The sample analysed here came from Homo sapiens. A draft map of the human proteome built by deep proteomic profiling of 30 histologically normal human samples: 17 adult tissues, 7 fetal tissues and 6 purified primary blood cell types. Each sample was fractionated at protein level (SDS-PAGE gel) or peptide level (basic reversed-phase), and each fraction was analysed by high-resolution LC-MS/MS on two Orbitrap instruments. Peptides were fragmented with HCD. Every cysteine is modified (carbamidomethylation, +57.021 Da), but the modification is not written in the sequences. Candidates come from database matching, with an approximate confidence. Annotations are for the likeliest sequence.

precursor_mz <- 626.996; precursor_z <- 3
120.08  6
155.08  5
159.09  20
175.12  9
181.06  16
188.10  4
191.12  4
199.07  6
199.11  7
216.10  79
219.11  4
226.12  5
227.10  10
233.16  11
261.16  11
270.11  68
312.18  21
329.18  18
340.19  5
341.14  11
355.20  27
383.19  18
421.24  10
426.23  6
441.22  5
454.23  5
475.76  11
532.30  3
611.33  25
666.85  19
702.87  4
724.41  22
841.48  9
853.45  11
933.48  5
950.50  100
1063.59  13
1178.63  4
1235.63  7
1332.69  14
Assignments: 175.12 y1 +R; 312.18 y2 +H; 441.22 y3 +E; 611.33 y5 +GL; 724.41 y6 +L; 853.45 y7 +E; 950.50 y8 +P; 475.76 y8^2+; 1063.59 y9 +L; 532.30 y9^2+; 1235.63 y11 +GD; 1332.69 y12 +P; 666.85 y12^2+; 216.10 b2 +SQ; 329.18 b3 +L; 933.48 y8-NH3; 199.07 b2-NH3; 188.10 a2; 155.08 int PG; 191.12 int FA-CO; 199.11 int PE-CO; 219.11 int FA; 226.12 int APG; 227.10 int PE; 233.16 int LF-CO; 261.16 int LF; 270.11 int PGD; 340.19 int LPE; 341.14 int APGD; 383.19 int PGDL; 120.08 immonium F
Peptide: SQLFAPGDLPELGLEHR, very high
Calculated mass: 1877.9636 Da | Intensity explained: 84% | Bonds covered: 12 of 16